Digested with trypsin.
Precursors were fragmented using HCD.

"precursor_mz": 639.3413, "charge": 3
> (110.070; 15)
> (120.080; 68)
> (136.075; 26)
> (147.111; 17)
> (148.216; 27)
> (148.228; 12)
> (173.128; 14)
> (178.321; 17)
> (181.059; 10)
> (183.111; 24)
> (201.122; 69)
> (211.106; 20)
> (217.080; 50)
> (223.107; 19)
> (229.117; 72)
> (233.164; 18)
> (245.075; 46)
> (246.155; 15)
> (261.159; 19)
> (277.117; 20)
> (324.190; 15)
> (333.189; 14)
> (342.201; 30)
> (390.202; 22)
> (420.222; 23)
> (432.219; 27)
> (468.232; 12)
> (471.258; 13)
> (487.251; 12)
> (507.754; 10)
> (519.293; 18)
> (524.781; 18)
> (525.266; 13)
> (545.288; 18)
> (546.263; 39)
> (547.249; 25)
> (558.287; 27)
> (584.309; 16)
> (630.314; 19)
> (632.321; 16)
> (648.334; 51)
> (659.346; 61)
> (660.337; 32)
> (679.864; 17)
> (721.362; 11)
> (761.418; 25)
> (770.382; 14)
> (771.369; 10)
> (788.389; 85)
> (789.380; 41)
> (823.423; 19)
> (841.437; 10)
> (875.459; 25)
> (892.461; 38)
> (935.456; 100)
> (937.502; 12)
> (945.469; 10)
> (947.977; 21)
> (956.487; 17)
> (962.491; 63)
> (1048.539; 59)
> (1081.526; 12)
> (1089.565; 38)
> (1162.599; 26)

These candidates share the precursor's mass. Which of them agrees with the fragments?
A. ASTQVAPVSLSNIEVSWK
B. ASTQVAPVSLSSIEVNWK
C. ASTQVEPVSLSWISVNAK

Choose A, ASTQVAPVSLSNIEVSWK. Matched ions (b and y): 13 for A, 9 for B and 2 for C.

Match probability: 99%
Matched peaks: 147.111 y(1); 324.190 IEV-H2O internal; 333.189 y(2); 342.201 IEV internal; 420.222 y(3); 487.251 b(5); 519.293 y(4); 558.287 b(6); 630.314 y(5)-H2O; 648.334 y(5); 679.864 y(12)++; 761.418 y(6); 823.423 b(9)-H2O; 841.437 b(9); 875.459 y(7); 937.502 b(10)-NH3; 945.469 y(8)-NH3; 962.491 y(8); 1162.599 y(10)